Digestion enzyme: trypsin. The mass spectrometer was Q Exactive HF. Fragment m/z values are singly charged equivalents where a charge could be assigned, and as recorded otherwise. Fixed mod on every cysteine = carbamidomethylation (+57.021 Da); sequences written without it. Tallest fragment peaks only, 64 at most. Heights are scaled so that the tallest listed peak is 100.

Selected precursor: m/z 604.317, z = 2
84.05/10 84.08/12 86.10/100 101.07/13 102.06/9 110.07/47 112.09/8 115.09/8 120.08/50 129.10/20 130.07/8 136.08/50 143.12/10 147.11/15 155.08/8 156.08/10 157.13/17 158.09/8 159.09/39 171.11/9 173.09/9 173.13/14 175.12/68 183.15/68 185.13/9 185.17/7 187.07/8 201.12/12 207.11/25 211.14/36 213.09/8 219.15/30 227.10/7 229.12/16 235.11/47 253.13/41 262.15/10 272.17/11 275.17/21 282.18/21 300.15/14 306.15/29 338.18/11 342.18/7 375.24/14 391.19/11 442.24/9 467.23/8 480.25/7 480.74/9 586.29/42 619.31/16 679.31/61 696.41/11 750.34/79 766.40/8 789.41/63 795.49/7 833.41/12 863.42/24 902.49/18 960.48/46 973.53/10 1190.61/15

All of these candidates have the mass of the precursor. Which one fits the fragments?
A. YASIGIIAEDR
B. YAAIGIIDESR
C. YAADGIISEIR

B, which is YAAIGIIDESR. Compare the matched b and y ions: 3 for A, 9 for B and 5 for C.

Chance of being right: 99%
Peak labels: {"imm. L/I": 86.10, "y1": 175.12, "y7": 789.41, "imm. Y": 136.08, "b2": 235.11, "b3": 306.15, "a2": 207.11, "y8": 902.49, "y5": 619.31, "y3": 391.19, "y2": 262.15, "y9": 973.53, "imm. E-H2O": 84.05, "imm. E": 102.06, "imm. R-NH3": 112.09, "y1-NH3": 158.09}